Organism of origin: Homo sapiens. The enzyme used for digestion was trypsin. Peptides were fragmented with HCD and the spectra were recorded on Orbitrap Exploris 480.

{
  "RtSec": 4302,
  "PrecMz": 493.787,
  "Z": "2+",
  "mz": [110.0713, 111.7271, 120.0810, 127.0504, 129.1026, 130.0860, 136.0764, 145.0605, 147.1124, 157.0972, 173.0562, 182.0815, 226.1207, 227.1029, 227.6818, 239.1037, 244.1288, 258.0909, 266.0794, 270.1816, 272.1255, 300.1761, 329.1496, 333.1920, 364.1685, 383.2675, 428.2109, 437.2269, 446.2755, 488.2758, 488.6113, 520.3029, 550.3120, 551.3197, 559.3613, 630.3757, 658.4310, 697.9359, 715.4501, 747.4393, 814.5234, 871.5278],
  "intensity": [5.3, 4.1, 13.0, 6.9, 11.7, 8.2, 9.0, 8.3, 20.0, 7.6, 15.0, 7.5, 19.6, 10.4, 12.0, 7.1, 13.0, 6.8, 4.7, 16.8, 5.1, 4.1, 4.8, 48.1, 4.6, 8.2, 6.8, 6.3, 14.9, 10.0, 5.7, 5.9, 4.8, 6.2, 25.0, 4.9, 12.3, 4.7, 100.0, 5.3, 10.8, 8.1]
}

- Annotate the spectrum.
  {"147.1124": "y1", "333.1920": "y2", "446.2755": "y3", "559.3613": "y4", "658.4310": "y5", "715.4501": "y6", "814.5234": "y7", "871.5278": "y8", "173.0562": "b2", "272.1255": "b3", "329.1496": "b4", "428.2109": "b5", "129.1026": "y1-H2O", "130.0860": "y1-NH3", "145.0605": "a2", "244.1288": "a3", "157.0972": "int. GV", "270.1816": "int. GVL", "383.2675": "int. GVLI"}

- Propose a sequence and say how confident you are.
  N[+0.9840]GVGVLIWK (confident)

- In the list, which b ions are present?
  b2, b3, b4 and b5.

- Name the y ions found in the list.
  y1, y2, y3, y4, y5, y6, y7 and y8.

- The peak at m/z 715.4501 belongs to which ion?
  That peak, m/z 715.4501, is y6: the last 6 residues (GVLIWK), charge 1+.